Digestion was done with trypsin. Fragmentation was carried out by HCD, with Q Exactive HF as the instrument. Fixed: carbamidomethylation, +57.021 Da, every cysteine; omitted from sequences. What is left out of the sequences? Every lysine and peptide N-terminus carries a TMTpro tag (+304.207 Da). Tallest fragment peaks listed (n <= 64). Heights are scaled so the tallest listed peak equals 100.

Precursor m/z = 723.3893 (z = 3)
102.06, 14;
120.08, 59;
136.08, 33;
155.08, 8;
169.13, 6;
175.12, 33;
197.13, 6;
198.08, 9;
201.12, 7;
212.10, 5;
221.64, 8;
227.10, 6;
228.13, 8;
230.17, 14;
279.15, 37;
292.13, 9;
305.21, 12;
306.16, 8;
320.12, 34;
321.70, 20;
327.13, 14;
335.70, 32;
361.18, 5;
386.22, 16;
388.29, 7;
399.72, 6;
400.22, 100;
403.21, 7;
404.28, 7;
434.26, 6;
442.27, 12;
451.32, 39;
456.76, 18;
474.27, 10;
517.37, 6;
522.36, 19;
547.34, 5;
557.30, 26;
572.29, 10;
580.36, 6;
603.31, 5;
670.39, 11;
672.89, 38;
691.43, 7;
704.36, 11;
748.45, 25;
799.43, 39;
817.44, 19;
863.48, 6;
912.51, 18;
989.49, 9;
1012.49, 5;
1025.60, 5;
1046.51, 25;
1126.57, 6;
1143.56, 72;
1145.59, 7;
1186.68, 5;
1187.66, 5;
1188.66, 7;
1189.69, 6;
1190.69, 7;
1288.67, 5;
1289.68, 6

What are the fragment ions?
102.06,imm E
155.08,int PG
175.12,y1
212.10,int PGG
221.64,b1++
279.15,b2++
305.21,intact tag
327.13,int PGGD
335.70,b3++
361.18,y3
400.22,b4++
442.27,b1
456.76,b5++
474.27,y4
557.30,b2
572.29,y11++
603.31,y5
670.39,b3
704.36,y6
799.43,b4
817.44,y7
912.51,b5
989.49,y9
1025.60,b6
1046.51,y10
1143.56,y11

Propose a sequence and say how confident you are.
{"HDLELLPGGDLTEIGER": "99%"}

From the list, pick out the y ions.
y1, y3, y4, y5, y6, y7, y9, y10 and y11.